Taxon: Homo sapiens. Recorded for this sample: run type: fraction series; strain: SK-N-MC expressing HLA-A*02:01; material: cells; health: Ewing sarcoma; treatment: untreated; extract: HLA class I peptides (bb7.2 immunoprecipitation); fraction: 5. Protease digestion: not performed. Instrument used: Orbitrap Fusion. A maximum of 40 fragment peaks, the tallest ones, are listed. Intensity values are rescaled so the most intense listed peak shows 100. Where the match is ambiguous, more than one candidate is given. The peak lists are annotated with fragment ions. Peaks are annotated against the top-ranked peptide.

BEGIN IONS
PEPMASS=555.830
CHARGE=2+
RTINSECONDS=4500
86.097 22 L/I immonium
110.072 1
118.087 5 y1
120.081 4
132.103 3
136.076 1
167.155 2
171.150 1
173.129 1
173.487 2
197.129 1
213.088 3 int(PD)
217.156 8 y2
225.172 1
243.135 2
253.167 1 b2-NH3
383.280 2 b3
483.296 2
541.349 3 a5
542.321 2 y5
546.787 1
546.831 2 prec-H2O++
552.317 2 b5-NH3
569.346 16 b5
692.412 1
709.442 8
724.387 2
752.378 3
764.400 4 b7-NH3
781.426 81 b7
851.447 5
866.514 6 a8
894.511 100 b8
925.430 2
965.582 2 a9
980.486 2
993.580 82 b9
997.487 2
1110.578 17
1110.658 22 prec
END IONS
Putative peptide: RLIGEPDLVV (confidence 99%)
Modifications: none; Elemental formula: C50H87N13O15; Protein match: RecQ-mediated genome instability protein 1 (RMI1, Q9H9A7); Position in protein: 209-218; Species: Homo sapiens